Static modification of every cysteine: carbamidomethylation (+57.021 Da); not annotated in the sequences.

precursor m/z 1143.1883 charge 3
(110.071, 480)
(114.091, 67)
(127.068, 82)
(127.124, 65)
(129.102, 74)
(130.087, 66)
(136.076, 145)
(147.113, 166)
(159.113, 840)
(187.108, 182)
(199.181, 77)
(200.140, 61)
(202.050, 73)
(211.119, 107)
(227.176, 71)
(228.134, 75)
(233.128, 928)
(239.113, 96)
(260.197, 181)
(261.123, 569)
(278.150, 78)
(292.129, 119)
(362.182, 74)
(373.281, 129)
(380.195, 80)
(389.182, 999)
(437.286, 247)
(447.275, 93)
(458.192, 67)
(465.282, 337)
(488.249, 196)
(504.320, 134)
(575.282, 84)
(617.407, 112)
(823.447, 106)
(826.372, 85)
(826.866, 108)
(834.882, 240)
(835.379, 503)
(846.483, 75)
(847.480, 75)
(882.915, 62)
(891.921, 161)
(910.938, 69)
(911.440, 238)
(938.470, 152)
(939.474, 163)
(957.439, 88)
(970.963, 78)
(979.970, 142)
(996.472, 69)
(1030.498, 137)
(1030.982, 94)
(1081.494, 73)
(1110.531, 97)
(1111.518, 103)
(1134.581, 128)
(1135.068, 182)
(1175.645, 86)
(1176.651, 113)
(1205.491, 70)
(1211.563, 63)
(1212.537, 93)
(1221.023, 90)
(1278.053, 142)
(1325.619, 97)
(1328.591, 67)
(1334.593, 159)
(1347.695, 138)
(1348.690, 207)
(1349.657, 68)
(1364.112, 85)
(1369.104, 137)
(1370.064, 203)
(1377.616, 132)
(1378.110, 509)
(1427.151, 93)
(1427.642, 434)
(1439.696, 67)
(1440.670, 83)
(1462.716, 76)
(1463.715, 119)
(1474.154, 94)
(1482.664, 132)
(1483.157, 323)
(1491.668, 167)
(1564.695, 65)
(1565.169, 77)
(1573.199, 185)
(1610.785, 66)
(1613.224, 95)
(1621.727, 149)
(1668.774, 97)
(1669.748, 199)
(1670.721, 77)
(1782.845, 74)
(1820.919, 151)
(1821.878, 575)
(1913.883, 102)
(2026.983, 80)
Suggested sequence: none found
Measured neutral mass: 3426.543 Da

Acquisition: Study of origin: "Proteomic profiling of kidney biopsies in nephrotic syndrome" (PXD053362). Species: Homo sapiens. The sample: material: laser-microdissected kidney biopsy tissue (FFPE); clinical group: idiopathic nephrotic syndrome. Peptides were generated by digestion with trypsin. Precursors were fragmented using HCD; instrument: Orbitrap Exploris 480.